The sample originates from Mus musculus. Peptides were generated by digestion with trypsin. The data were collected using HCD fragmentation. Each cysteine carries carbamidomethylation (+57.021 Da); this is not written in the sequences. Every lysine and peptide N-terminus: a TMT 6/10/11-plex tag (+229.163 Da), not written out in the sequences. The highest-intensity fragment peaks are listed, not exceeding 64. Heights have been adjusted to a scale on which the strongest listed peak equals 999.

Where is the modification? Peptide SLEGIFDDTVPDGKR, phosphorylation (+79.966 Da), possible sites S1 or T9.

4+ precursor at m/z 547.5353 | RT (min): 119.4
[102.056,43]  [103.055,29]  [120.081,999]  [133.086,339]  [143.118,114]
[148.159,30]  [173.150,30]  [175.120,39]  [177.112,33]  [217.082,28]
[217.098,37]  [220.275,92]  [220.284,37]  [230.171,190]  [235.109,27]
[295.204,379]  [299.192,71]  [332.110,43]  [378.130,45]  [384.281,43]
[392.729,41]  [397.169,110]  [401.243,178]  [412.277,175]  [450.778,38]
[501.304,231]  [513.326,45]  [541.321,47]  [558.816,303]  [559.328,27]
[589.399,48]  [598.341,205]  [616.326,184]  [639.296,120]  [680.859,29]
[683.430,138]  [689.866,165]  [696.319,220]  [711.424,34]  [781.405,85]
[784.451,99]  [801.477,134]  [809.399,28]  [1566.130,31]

y7++ at 501.304, y8++ at 558.816 and b4+ at 696.319 can be matched with the modification on S1, but not with it on T9. With the modification at S1, the peptide reads S(+79.97)LEGIFDDTVPDGKR.

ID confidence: 0.99
Annotation: 120.081 is immonium F; 295.204 is y3++; 558.816 is y8++; 501.304 is y7++; 696.319 is b4+; 598.341 is b4-H3PO4+; 230.171 is whole tag; 616.326 is y9++; 401.243 is y5++; 412.277 is b2-H3PO4+; 689.866 is y10++; 801.477 is y5+; 639.296 is b3+; 397.169 is b1+; 784.451 is y5-NH3+; 781.405 is a5+; 589.399 is y3+; 541.321 is b3-H3PO4+; 378.130 is int. FDD; 102.056 is immonium E; 332.110 is int. DDT; 392.729 is y5-NH3++; 175.120 is y1+; 450.778 is y6++; 711.424 is b5-H3PO4+; 680.859 is y10-H2O++; 809.399 is b5+; 217.082 is int. DT